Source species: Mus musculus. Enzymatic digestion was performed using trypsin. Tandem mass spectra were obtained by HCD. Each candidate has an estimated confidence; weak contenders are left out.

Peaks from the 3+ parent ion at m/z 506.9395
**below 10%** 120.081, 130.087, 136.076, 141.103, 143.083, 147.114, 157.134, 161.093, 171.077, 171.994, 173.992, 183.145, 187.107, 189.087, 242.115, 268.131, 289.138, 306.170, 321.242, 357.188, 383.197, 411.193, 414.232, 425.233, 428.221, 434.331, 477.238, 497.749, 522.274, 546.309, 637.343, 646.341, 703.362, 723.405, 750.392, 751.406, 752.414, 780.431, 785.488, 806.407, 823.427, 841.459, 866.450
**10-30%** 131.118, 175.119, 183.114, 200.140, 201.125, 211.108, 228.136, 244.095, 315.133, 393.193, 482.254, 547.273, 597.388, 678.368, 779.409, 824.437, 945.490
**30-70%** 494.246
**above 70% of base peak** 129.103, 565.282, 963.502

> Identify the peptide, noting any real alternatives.
1) LNEAKPSTIATSMR	secure, 99%

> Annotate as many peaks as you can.
int ST-CO = 161.093; int ST-H2O = 171.077; y1 = 175.119; int ST = 189.087; a2 = 200.140; b2-NH3 = 211.108; b2 = 228.136; int NE = 244.095; y2-NH3 = 289.138; int NEA = 315.133; y3 = 393.193; b4-NH3 = 411.193; b4 = 428.221; y9++ = 482.254; y4 = 494.246; y10++ = 546.309; y5-H2O = 547.273; y5 = 565.282; y12-H2O++ = 637.343; y12++ = 646.341; y6 = 678.368; y13++ = 703.362; y7 = 779.409; b8-H2O = 823.427; b8-NH3 = 824.437; b8 = 841.459; y8 = 866.450; y9-H2O = 945.490; y9 = 963.502

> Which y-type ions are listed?
y1, y3, y4, y5, y6, y7, y8, y9, y10, y12 and y13.